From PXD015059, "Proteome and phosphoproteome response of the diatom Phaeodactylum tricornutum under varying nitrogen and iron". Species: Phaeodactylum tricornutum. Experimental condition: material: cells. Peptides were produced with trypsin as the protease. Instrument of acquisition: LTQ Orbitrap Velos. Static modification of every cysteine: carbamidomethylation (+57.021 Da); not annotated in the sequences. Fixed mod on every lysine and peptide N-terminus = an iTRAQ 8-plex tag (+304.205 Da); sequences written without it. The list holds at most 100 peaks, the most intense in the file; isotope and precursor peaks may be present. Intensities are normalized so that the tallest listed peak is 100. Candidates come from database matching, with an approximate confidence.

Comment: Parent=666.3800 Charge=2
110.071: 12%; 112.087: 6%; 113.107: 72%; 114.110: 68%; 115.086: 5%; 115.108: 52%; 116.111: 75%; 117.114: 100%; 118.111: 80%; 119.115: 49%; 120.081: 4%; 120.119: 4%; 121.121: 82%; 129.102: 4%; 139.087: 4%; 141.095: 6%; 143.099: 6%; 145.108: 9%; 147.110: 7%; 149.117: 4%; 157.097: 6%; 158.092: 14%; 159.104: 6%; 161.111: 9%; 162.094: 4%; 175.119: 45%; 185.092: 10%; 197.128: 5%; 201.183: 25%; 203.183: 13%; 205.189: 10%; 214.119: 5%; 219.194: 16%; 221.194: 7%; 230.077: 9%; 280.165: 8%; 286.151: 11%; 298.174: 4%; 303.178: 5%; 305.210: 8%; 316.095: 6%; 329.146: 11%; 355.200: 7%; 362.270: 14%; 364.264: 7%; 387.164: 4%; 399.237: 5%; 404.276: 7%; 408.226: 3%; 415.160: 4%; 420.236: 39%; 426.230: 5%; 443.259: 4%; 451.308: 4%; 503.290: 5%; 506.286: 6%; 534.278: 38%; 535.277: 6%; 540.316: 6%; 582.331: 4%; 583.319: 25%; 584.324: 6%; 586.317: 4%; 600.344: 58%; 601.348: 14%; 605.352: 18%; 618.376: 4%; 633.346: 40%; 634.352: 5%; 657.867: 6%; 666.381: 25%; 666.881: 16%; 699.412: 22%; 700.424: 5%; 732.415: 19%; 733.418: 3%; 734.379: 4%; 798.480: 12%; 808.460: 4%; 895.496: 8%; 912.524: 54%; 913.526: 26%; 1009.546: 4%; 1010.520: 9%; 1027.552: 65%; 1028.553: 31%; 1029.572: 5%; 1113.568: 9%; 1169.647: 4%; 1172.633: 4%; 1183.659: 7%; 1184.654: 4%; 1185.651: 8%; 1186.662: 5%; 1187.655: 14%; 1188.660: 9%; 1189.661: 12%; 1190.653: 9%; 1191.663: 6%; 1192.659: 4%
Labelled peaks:
mz,ion
175.119,y1 +R
303.178,y3 +GA
503.290,y5 +SL
600.344,y6 +P
699.412,y7 +V
798.480,y8 +V
912.524,y9 +N
420.236,b1 +D
534.278,b2 +N
633.346,b3 +V
732.415,b4 +V
1029.572,b7 +PSL
158.092,y1-NH3
286.151,y3-NH3
399.237,y4-NH3
582.331,y6-H2O
583.319,y6-NH3
895.496,y9-NH3
506.286,a2
605.352,a3
657.867,precursor-NH3++
666.381,precursor++
157.097,PS-CO internal
185.092,PS internal
197.128,VP internal
214.119,NV internal
280.165,PSL-H2O internal
298.174,PSL internal
426.230,PSLGA internal
112.087,Imm-R-NH3
305.210,tag ion
113.107,tag reporter
114.110,tag reporter
115.108,tag reporter
116.111,tag reporter
117.114,tag reporter
118.111,tag reporter
119.115,tag reporter
120.119,tag reporter
121.121,tag reporter
535.277,b2 isotope
584.324,y6-NH3 isotope
601.348,y6 isotope
634.352,b3 isotope
666.881,precursor++ isotope
733.418,b4 isotope
913.526,y9 isotope
Best candidate: DNVVPSLGAR
Conf.: very strong
Formula: C50[13C]7H98N17[15N]O18
Precursor error: -4.3 ppm
Share of listed intensity explained: 72%
Bonds covered: 7 of 9
From protein: Uncharacterized protein (PHATRDRAFT_44488, B7FUA4)
Location: 312-321
Observed mass: 1330.745 Da
Residues the ladder does not order: S6-L7, G8-A9